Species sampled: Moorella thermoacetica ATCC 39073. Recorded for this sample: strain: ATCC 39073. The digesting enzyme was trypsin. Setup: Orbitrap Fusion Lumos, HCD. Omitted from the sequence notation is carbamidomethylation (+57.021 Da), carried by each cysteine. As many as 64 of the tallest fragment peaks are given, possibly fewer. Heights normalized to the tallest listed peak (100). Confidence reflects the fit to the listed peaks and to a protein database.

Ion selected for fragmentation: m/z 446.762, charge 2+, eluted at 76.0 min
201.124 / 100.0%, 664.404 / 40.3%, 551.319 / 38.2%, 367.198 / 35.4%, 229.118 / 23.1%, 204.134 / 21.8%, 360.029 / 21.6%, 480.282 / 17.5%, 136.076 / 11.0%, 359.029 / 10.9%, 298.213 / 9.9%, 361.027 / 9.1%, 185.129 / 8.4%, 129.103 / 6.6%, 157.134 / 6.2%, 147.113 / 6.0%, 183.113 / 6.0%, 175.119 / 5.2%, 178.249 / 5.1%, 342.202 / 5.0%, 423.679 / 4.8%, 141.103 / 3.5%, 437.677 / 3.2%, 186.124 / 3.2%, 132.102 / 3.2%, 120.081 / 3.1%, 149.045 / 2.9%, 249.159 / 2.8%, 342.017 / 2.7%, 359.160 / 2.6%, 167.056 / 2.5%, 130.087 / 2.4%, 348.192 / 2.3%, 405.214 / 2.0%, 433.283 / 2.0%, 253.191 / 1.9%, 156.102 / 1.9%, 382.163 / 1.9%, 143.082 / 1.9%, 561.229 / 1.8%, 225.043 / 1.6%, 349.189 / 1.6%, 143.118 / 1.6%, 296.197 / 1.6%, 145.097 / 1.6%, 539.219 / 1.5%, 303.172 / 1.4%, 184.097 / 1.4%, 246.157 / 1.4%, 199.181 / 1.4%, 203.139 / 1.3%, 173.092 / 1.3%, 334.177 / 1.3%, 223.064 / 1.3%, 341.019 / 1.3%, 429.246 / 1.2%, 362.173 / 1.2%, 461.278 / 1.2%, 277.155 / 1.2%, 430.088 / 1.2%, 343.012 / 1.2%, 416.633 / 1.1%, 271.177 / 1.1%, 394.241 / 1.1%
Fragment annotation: 129.10 -> y1-H2O+; 130.09 -> y1-NH3+; 136.08 -> Imm-Y; 147.11 -> y1+; 157.13 -> internal LA-CO; 185.13 -> internal LA; 186.12 -> y2-H2O+; 201.12 -> a2+; 204.13 -> y2+; 229.12 -> b2+; 249.16 -> internal LY-CO; 277.16 -> internal LY; 298.21 -> internal LLA; 334.18 -> internal LYG; 342.20 -> b3+; 348.19 -> internal ALY; 349.19 -> y3-H2O+; 367.20 -> y3+; 405.21 -> internal ALYG; 461.28 -> internal LALY; 480.28 -> y4+; 551.32 -> y5+; 664.40 -> y6+
Candidate: DLLALYGK, probability 0.99
Calculated mass: 891.5066 Da; Explained intensity: 74%; Cleavages seen: 6 of 7; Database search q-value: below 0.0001